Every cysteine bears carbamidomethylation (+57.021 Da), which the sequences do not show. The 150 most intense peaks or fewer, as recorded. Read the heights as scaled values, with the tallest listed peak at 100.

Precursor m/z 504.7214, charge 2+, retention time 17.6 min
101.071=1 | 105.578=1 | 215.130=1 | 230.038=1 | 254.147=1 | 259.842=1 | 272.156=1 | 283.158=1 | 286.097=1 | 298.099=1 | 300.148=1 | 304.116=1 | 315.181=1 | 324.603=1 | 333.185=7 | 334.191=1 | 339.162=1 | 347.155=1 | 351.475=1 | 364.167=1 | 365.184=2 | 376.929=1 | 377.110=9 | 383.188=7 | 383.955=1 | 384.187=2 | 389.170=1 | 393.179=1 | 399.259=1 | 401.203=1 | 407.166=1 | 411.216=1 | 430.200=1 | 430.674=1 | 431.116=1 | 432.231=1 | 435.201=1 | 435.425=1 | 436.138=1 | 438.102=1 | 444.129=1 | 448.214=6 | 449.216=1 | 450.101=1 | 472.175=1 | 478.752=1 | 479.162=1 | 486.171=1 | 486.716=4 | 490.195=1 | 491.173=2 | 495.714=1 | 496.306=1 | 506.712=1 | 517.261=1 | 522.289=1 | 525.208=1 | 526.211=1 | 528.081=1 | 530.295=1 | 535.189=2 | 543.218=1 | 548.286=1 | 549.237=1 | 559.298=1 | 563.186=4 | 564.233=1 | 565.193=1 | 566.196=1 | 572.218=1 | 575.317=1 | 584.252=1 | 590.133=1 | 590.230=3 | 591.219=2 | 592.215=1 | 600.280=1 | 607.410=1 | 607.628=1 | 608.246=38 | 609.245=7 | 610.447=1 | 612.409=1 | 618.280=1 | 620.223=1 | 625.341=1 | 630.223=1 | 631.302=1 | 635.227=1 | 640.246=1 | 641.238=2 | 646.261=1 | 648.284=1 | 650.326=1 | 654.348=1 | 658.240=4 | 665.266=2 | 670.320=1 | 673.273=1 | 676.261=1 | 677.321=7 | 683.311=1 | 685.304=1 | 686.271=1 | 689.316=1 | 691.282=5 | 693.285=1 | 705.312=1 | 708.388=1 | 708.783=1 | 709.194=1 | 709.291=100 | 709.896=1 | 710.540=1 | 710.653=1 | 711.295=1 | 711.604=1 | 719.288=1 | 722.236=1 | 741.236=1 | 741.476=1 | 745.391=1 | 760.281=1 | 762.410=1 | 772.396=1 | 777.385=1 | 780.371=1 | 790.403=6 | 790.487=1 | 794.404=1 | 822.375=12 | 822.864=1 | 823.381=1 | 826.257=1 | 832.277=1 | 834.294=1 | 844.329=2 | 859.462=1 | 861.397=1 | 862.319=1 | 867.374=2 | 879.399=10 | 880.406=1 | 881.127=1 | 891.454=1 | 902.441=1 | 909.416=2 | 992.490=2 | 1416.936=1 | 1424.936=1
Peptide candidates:
1. EGITCDWK: confident
Modifications: only the fixed ones
Chemical formula: C43H65N11O15S
Calculated mass: 1007.4382 Da
Explained intensity: 70%
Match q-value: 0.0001
Organism: Periconia digitata
Precursor neutral mass: 1007.428 Da
Order not shown by the fragments: W7-K8
Ion assignments:
709.291  y5
608.246  y4
822.375  y6
879.399  y7
377.110  TCD internal
383.188  b4-H2O
333.185  y2
609.245  y4 isotope
448.214  y3
691.282  y5-H2O
658.240  b6-H2O
563.186  TCDW internal
590.230  y4-H2O
591.219  y4-NH3
844.329  b7-H2O
676.261  b6
334.191  y2 isotope
823.381  y6 isotope
490.195  ITCD internal
543.218  b5-H2O
861.397  y7-H2O
495.714  parent-H2O^2
401.203  b4
315.181  y2-H2O
272.156  a3
880.406  y7 isotope
430.200  y3-H2O
449.216  y3 isotope
300.148  b3

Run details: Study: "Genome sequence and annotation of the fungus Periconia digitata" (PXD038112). The sample derives from Periconia digitata. Proteomic data were generated to support genome annotation of the fungus Periconia digitata, grown in several liquid media. Mycelium proteins were extracted sequentially with different buffers and analysed by LC-MS/MS. Recorded for this sample: strain: Y3 (CNCM I-4278); material: mycelium. The digestion used trypsin. Run on timsTOF Pro.